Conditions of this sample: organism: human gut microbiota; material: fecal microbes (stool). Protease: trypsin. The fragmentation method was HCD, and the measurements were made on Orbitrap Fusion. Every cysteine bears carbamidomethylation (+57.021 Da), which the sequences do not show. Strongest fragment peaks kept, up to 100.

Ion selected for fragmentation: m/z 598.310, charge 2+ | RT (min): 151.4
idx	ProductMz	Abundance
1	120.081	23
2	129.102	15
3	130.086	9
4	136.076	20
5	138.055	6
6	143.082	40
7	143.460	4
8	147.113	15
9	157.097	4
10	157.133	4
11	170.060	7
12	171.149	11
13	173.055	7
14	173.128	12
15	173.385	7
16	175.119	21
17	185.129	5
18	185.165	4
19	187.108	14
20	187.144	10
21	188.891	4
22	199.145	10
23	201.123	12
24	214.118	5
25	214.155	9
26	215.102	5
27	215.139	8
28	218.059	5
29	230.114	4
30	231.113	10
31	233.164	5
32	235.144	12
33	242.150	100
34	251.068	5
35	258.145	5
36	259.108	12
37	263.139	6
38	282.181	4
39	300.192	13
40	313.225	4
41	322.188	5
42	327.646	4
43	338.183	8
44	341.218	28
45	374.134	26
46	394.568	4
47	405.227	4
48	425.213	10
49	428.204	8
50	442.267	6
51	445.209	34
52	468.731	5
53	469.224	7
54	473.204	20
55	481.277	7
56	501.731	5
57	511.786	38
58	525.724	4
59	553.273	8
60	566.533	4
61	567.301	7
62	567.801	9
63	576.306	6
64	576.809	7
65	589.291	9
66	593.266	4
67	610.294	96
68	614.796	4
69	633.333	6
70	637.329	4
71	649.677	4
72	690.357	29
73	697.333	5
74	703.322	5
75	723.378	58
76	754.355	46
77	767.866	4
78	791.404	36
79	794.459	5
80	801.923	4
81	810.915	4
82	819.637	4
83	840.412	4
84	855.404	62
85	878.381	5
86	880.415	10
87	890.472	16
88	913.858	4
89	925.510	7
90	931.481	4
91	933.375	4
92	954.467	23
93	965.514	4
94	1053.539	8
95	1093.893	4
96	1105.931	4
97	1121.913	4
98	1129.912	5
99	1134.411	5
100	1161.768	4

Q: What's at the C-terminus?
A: Residue: arginine (R).

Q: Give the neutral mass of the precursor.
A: 1194.605 Da, i.e. (m/z − 1.00728) × 2.

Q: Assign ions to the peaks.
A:
m/z 175.119: y1 +R
m/z 322.188: y2 +F
m/z 469.224: y3 +M[Oxidation]
m/z 697.333: y5 +VE
m/z 754.355: y6 +G
m/z 855.404: y7 +T
m/z 428.204: y7(2+)
m/z 954.467: y8 +V
m/z 1053.539: y9 +V
m/z 143.082: b1 +[Carbamyl]-V
m/z 242.150: b2 +V
m/z 341.218: b3 +V
m/z 442.267: b4 +T
m/z 405.227: y3-64
m/z 633.333: y5-64
m/z 690.357: y6-64
m/z 791.404: y7-64
m/z 890.472: y8-64
m/z 468.731: y8-18(2+)
m/z 481.277: b5-18
m/z 214.155: a2
m/z 313.225: a3
m/z 258.145: internal VTG
m/z 282.181: internal VVT-18
m/z 300.192: internal VVT
m/z 120.081: imm(F)

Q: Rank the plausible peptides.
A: [Carbamyl]-VVVTGVEM[Oxidation]FR - probable

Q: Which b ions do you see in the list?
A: b1, b2, b3 and b4.

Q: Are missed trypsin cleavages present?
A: There are none.

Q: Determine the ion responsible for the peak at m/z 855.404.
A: The peak at m/z 855.404 is the ion y7, which here means the last 7 residues (TGVEMFR), charge 1+.

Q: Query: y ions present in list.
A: y1, y2, y3, y5, y6, y7, y8 and y9.